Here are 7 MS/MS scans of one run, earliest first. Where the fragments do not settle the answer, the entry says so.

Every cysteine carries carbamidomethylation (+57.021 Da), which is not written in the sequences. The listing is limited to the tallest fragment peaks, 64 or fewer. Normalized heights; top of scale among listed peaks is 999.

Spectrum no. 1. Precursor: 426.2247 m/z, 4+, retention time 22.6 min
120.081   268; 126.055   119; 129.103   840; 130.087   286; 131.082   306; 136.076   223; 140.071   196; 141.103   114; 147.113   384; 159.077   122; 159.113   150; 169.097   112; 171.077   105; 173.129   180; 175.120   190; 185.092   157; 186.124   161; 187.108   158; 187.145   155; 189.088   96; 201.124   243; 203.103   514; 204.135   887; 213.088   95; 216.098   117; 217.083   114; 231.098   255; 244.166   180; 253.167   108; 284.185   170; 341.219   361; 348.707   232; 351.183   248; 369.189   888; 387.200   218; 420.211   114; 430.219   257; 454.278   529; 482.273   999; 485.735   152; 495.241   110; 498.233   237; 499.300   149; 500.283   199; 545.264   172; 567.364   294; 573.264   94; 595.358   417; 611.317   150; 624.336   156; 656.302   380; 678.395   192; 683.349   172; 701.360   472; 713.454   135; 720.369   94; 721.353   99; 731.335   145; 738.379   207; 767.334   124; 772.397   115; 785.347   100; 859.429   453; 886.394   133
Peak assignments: y_1 = 147.113, y_2 = 204.135, y_6 = 701.360, y_6^2 = 351.183, y_7 = 772.397, y_8 = 859.429, y_8^2 = 430.219, y_10^2 = 545.264, b_2 = 231.098, b_3 = 387.200, b_4 = 500.283, y_1-H2O = 129.103, y_1-NH3 = 130.087, y_2-H2O = 186.124, y_2-NH3 = 187.108, y_6-H2O = 683.349, y_9-H2O^2 = 485.735, b_2-H2O = 213.088, b_3-H2O = 369.189, b_4-H2O = 482.273, b_5-H2O = 595.358, b_6-H2O^2 = 348.707, a_2 = 203.103, internal SA-CO = 131.082, internal AP-CO = 141.103, internal SA = 159.077, internal AP = 169.097, internal ES-CO = 189.088, internal ES = 217.083, internal PRED = 498.233
Top hit: ETRLITESAPREDGK [99%]
Mods: none
Monoisotopic mass: 1700.8693 Da
Share of listed intensity explained: 61%
Protein match: Periplakin (PPL, A0A671V0I1)

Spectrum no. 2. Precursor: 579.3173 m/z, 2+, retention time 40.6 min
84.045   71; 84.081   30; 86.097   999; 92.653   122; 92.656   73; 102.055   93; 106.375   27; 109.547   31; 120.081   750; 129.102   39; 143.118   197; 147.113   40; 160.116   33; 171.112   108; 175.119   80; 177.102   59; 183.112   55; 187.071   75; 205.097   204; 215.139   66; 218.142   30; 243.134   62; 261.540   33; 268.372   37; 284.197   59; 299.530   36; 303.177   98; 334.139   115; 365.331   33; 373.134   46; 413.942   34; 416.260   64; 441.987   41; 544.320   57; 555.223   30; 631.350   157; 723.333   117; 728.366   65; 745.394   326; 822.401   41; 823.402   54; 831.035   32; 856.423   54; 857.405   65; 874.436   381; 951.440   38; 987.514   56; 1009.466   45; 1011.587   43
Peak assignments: y_1 = 175.119, y_2 = 303.177, y_3 = 416.260, y_4 = 544.320, y_5 = 631.350, y_6 = 745.394, y_7 = 874.436, y_8 = 987.514, b_2 = 171.112, b_3 = 284.197, y_6-NH3 = 728.366, y_7-H2O = 856.423, y_7-NH3 = 857.405, a_2 = 143.118, internal IE-CO = 215.139, internal IE = 243.134, immonium E-H2O = 84.045, immonium L/I = 86.097, immonium E = 102.055
Top hit: GLIENSQLQR [99%]
Mods: none
Monoisotopic mass: 1156.6200 Da
Share of listed intensity explained: 57%
Protein match: Envoplakin a (evpla, A0A671YGU6)
Further peaks fit a co-eluting peptide: FGEVSDCTIK [z=2] - y_1 = 147.113, b_2 = 205.097, b_3 = 334.139, y_6 = 723.333, y_7 = 822.401, y_8 = 951.440

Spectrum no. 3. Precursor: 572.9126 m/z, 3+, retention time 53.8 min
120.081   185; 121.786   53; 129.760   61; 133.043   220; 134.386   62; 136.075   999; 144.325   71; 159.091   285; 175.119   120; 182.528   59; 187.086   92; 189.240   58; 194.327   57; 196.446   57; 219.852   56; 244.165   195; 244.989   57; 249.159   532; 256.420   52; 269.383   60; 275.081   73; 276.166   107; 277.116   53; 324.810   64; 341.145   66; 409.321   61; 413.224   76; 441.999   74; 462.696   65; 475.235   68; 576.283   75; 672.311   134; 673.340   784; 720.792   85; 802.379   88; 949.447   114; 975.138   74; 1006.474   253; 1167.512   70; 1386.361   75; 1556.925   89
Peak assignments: y_1 = 175.119, y_2 = 276.166, y_3 = 413.224, y_4 = 576.283, y_5 = 673.340, y_6 = 802.379, y_7 = 949.447, y_8 = 1006.474, y_12^2 = 720.792, a_2 = 249.159, internal GGC = 275.081, internal FE = 277.116, immonium F = 120.081, immonium C(cam) = 133.043, immonium Y = 136.075
Top hit: YIGGCCGFEPYHTR [99%]
Mods: only the fixed ones
Monoisotopic mass: 1715.7184 Da
Share of listed intensity explained: 64%

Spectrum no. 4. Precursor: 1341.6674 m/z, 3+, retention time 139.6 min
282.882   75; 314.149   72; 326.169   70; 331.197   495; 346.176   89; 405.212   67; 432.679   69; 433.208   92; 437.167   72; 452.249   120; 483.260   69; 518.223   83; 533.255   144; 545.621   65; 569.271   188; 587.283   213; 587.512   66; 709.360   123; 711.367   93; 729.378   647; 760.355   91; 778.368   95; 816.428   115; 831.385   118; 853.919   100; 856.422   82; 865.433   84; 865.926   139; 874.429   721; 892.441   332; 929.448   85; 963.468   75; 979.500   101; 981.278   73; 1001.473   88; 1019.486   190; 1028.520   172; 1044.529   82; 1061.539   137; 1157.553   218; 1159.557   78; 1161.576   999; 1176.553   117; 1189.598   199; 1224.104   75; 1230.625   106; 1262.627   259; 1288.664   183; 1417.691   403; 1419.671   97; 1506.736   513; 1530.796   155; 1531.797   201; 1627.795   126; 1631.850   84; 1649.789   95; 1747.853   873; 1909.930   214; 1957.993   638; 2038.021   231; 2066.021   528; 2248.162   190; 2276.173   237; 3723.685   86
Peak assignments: y_3 = 331.197, y_5 = 533.255, y_7 = 729.378, y_8 = 892.441, y_9 = 963.468, y_11 = 1161.576, y_12 = 1262.627, y_14 = 1506.736, y_17 = 1747.853, y_17^2 = 874.429, y_19 = 1957.993, y_19^2 = 979.500, b_9 = 1061.539, b_10 = 1189.598, b_11 = 1288.664, b_12^2 = 709.360, b_13 = 1530.796, b_14 = 1631.850, b_14^2 = 816.428, b_16 = 1909.930, b_18 = 2066.021, b_20 = 2276.173, y_7-H2O = 711.367, y_17-H2O^2 = 865.433, a_18 = 2038.021, a_20 = 2248.162, internal PFT = 346.176, internal SPFT = 433.208, internal TYDG = 437.167, internal PIPGS = 452.249, internal PGSPFT = 587.283, b_13 13C = 1531.797
Top hit: FIPRETGPYQVELTYDGVPIPGSPFTPTAYPVSDPSK [90%]
Mods: none
Monoisotopic mass: 4021.9990 Da
Share of listed intensity explained: 72%
Protein match: Filamin A (flna, A0A671TIY6)

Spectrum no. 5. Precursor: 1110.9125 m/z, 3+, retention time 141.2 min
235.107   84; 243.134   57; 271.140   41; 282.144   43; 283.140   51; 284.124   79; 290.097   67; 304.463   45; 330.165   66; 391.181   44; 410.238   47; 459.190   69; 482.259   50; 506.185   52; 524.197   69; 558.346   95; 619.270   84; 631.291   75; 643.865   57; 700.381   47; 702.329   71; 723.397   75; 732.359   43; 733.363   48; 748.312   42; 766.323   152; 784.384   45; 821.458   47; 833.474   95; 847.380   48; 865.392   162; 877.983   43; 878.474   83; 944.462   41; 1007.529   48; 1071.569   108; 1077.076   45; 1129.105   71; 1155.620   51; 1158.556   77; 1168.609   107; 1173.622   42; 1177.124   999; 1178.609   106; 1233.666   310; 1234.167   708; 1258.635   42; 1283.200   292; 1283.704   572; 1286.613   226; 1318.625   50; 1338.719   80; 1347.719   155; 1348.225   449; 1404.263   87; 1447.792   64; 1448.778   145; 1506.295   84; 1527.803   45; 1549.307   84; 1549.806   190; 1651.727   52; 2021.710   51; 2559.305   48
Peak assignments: y_4 = 558.346, y_12^2 = 700.381, y_16^2 = 877.983, y_22^2 = 1177.124, y_23^2 = 1233.666, y_24^2 = 1283.200, y_25^2 = 1347.719, y_26^2 = 1404.263, b_2 = 235.107, b_5 = 524.197, b_7 = 766.323, b_8 = 865.392, y_22-NH3^2 = 1168.609, y_25-H2O^2 = 1338.719, b_5-H2O = 506.185, b_6-H2O = 619.270, b_7-H2O = 748.312, b_8-H2O = 847.380, internal SDS = 290.097, internal SLE = 330.165, y_23^2 13C = 1234.167, y_24^2 13C = 1283.704, y_25^2 13C = 1348.225
Top hit: AYSDSLEVIPSTLAENAGLNPISTVTELRNR [90%]
Mods: none
Monoisotopic mass: 3329.7103 Da
Share of listed intensity explained: 63%
Protein match: T-complex protein 1 subunit delta (CCT4, A0A671TEU4)
Further peaks fit a co-eluting peptide: TVCIYGHLDVQPANIDDGWDTEPFTLVEK [z=3] - y_7 = 833.474, b_8 = 944.462, b_10 = 1158.556, b_11 = 1286.613

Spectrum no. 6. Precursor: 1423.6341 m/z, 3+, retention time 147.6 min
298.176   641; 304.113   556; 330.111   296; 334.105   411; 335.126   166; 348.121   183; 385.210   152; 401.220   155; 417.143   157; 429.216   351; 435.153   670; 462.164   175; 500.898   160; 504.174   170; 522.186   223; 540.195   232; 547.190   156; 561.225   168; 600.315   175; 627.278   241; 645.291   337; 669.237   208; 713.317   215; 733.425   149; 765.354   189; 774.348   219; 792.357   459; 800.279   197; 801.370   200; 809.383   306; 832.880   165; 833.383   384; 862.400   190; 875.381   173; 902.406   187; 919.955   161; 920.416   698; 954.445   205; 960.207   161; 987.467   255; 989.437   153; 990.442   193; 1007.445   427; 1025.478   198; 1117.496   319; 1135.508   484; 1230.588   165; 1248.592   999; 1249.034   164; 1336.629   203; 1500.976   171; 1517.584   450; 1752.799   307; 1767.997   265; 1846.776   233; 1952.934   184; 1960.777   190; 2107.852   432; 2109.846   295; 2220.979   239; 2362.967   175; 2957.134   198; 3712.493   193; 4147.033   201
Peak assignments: y_5 = 540.195, y_6 = 669.237, y_7 = 800.279, y_14 = 1517.584, y_18 = 1960.777, y_19 = 2107.852, b_3 = 298.176, b_4 = 429.216, b_6 = 645.291, b_7 = 792.357, b_8 = 920.416, b_9 = 1007.445, b_10 = 1135.508, b_11 = 1248.592, y_3-H2O = 304.113, y_4-H2O = 435.153, y_5-H2O = 522.186, b_6-H2O = 627.278, b_7-H2O = 774.348, b_8-H2O = 902.406, b_9-H2O = 989.437, b_10-H2O = 1117.496, b_11-H2O = 1230.588, a_4 = 401.220, internal MSE-H2O = 330.111, internal SMD = 334.105, internal MSE = 348.121, internal ELAA = 385.210, internal NMES = 462.164
Top hit: SPLMSEFQSQISSNQELAAIFDSIQRDSSSANMESMDTS [90%]
Mods: none
Monoisotopic mass: 4267.8831 Da
Share of listed intensity explained: 59%
Protein match: Cullin-associated and neddylation-dissociated 1 (CAND1, A0A671W972)

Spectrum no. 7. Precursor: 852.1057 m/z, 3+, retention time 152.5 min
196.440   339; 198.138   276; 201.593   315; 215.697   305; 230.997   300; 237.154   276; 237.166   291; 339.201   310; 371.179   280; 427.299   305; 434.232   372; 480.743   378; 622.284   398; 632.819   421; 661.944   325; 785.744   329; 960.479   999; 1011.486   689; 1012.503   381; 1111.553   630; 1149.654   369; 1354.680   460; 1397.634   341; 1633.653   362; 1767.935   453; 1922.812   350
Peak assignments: y_6 = 622.284, y_9 = 960.479, y_9^2 = 480.743, b_9 = 1011.486, b_12-H2O^2 = 632.819, internal LQP = 339.201
Top hit: [-17.0265]-QMLERLDAAVTAALQPLQAAMDSK [60%]

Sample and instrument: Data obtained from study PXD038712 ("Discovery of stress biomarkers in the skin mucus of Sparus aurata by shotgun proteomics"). The analysed material came from Sparus aurata. Sample details: material: skin mucus; treatment: hypoxia. The enzyme used for digestion was trypsin. Data acquired on Q Exactive.